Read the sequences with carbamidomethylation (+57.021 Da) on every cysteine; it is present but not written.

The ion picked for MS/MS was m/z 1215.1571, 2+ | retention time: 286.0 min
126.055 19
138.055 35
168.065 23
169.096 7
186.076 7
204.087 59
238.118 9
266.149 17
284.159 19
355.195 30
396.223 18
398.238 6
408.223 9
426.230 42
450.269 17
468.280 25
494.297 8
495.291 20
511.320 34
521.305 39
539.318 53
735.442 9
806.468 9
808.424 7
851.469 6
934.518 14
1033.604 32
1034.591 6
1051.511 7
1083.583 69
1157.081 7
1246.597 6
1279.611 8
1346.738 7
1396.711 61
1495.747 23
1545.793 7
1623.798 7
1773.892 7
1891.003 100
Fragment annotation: y10 (1083.58) | y13 +PTD (1396.71) | y18 (1891.00) | b2 +AP (169.10) | b4 +SV (355.20) | b5 +A (426.23) | b6 +L (539.32) | b8 +PV (735.44) | b9 +A (806.47) | b10 +Q (934.52) | b11 +V (1033.60) | b14 +PTD (1346.74) | b3-H2O (238.12) | b5-H2O (408.22) | b6-H2O (521.31) | a5 (398.24) | a6 (511.32) | int(PSV-H2O) (266.15) | int(PSV) (284.16) | int(PVAQ) (396.22) | int(PSVAL) (468.28) | int(PVAQV) (495.29)
Peptide matches:
#1 APSVALPVAQVPTDPGHFSVLLDV, probability 90%
Share of listed intensity explained: 71%; Bonds covered: 9 of 23; Species: Homo sapiens; Measured neutral mass: 2428.300 Da

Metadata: The sample under study is from Homo sapiens. Sample conditions: fraction: 04. These are HCD spectra.